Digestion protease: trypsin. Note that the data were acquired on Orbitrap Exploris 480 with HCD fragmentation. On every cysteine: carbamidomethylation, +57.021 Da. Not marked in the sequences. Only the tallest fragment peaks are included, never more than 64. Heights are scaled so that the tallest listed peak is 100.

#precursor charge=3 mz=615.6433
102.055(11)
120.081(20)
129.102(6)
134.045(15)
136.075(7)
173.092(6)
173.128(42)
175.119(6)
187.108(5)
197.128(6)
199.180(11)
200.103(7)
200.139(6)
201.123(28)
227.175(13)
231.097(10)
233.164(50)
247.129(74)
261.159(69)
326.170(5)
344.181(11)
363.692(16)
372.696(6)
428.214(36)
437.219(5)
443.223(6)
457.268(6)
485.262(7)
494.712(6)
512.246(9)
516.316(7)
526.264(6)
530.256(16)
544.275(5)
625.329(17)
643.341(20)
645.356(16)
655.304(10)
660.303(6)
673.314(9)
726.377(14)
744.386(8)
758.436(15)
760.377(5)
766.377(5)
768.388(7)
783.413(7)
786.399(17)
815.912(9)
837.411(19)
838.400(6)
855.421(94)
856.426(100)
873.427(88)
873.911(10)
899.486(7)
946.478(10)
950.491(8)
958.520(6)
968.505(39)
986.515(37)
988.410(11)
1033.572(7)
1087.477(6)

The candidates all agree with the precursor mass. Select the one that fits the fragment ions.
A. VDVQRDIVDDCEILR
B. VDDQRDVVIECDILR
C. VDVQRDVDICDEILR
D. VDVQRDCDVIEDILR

VDVQRDCDVIEDILR, candidate D.

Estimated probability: 99%
Peak identities: 175.12 is y1, 516.32 is y4, 645.36 is y5, 758.44 is y6, 766.38 is y12(2+), 815.91 is y13(2+), 544.28 is y13(3+), 873.43 is y14(2+), 988.41 is b8, 494.71 is b8(2+), 1087.48 is b9, 187.11 is a2, 102.06 is Imm-E